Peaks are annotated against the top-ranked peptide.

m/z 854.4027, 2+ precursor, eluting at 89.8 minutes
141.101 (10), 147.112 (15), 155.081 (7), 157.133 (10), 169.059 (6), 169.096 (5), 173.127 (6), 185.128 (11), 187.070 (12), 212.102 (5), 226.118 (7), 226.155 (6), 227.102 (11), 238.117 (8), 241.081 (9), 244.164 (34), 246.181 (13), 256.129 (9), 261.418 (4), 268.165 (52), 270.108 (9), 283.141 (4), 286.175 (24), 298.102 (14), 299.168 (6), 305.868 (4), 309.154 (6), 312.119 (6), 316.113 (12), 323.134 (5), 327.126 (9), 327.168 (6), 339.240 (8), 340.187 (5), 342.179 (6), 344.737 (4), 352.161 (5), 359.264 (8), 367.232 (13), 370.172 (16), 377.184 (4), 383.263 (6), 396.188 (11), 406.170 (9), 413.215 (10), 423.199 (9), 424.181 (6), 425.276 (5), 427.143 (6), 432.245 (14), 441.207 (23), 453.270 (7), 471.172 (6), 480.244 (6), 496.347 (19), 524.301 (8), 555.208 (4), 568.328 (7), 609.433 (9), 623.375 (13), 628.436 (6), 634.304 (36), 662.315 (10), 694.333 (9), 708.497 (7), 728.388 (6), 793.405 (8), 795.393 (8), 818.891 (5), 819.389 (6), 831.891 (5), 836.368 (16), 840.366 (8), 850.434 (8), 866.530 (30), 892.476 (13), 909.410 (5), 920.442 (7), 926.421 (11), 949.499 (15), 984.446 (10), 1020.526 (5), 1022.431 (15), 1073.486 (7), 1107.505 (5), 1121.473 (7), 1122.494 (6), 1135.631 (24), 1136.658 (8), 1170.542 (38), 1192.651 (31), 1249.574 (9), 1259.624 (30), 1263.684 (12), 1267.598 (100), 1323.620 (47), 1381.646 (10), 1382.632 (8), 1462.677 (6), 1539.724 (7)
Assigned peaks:
  147.11 y1+
  246.18 y2+
  432.25 y4+
  694.33 y6+
  795.39 y7+
  926.42 y8+
  1073.49 y9+
  1170.54 y10+
  1267.60 y11+
  634.30 y11++
  1381.65 y12+
  1539.72 y14+
  818.89 y15++
  169.10 b2+
  226.12 b3+
  327.17 b4+
  441.21 b5+
  909.41 y8-NH3+
  1249.57 y11-H2O+
  309.15 b4-H2O+
  423.20 b5-H2O+
  424.18 b5-NH3+
  141.10 a2+
  299.17 a4+
  413.22 a5+
  238.12 internal-PGT-H2O
  256.13 internal-PGT
  342.18 internal-PPF
  370.17 internal-PGTN
  819.39 y15++ iso1
What it could be:
* APGTNPPFMTFDGEVK	near certain
PTMs: none; Formula: C77H114N18O24S; Theoretical neutral mass: 1706.7974 Da; Backbone bonds with an ion: 13 of 15; Species: Homo sapiens; Cleavage: one end was not made by the enzyme

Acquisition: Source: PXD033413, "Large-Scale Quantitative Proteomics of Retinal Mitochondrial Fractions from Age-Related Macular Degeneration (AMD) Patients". Biological source: Homo sapiens. Experimental condition: material: retinal pigment epithelium, organelle-enriched fraction; clinical group: early AMD (Minnesota Grading System stage 2). The peptides come from proteins digested with trypsin. Analysis was carried out on Orbitrap Fusion Lumos.